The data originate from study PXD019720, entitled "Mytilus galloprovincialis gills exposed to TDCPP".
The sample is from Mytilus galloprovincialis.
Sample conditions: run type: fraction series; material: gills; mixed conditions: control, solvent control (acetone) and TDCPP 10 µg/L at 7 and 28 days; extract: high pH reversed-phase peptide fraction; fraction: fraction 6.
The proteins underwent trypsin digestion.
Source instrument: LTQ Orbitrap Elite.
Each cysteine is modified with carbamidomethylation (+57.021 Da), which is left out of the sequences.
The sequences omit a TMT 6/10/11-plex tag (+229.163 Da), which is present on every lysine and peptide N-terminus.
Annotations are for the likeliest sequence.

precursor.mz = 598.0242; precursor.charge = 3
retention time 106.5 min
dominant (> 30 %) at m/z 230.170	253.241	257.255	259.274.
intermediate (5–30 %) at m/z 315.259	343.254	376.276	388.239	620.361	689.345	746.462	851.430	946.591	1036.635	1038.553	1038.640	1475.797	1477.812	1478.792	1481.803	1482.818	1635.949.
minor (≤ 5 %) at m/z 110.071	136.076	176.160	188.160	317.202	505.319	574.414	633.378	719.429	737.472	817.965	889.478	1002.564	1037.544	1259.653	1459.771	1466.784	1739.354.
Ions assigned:
230.170,cleaved tag
317.202,b1+
376.276,y1+
388.239,b2+
505.319,y2+
633.378,y3+
689.345,b4+
746.462,y4+
Putative peptide: SAWDKLQEK
Estimated confidence: 0.90
Modified residues: only the fixed ones
Calculated monoisotopic mass: 1791.0499 Da
Source protein: Tetraspanin (MGAL_10B020268, A0A8B6F9D7)
Residues: 128-136
Precursor neutral mass: 1791.051 Da
Order taken from the database: W3-D4